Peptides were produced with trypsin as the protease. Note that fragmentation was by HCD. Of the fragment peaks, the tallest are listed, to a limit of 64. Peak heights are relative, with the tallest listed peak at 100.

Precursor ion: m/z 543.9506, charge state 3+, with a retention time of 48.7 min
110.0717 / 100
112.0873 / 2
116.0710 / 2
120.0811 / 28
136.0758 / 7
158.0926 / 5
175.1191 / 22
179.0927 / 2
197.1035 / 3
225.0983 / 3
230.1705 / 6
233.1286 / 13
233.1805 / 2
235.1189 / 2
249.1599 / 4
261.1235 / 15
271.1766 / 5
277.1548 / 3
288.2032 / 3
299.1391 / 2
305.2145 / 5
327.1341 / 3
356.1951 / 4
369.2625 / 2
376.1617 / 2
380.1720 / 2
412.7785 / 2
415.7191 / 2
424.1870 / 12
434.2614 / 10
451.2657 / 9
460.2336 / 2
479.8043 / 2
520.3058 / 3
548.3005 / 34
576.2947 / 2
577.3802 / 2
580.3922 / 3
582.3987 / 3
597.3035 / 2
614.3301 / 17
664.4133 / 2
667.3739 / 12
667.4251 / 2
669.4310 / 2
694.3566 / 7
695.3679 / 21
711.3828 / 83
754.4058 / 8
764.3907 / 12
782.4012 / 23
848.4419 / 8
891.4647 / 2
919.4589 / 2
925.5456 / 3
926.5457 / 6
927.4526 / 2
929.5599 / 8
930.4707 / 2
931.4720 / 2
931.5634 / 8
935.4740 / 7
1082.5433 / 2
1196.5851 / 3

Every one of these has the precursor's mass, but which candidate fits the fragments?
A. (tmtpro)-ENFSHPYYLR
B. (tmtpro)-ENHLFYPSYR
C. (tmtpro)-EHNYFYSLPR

Option: A; peptide: (tmtpro)-ENFSHPYYLR.

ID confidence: confident, 99%
Fragment ions: 110.0717 (H immonium); 112.0873 (R-NH3 immonium); 120.0811 (F immonium); 136.0758 (Y immonium); 158.0926 (y1-NH3); 175.1191 (y1); 197.1035 (int. SH-CO); 225.0983 (int. SH); 233.1286 (int. PY-CO); 235.1189 (int. HP); 249.1599 (int. YL-CO); 261.1235 (int. PY); 271.1766 (y2-NH3); 277.1548 (int. YL); 288.2032 (y2); 299.1391 (int. YY-CO); 305.2145 (cleaved tag); 327.1341 (int. YY); 356.1951 (y5 2+); 424.1870 (int. PYY); 434.2614 (b1); 451.2657 (y3); 460.2336 (b5 2+); 520.3058 (a2); 548.3005 (b2); 597.3035 (y4-NH3); 614.3301 (y4); 667.3739 (a3); 694.3566 (y5-NH3); 695.3679 (b3); 711.3828 (y5); 754.4058 (a4); 764.3907 (b4-H2O); 782.4012 (b4); 848.4419 (y6); 891.4647 (a5); 919.4589 (b5); 935.4740 (y7); 1082.5433 (y8); 1196.5851 (y9)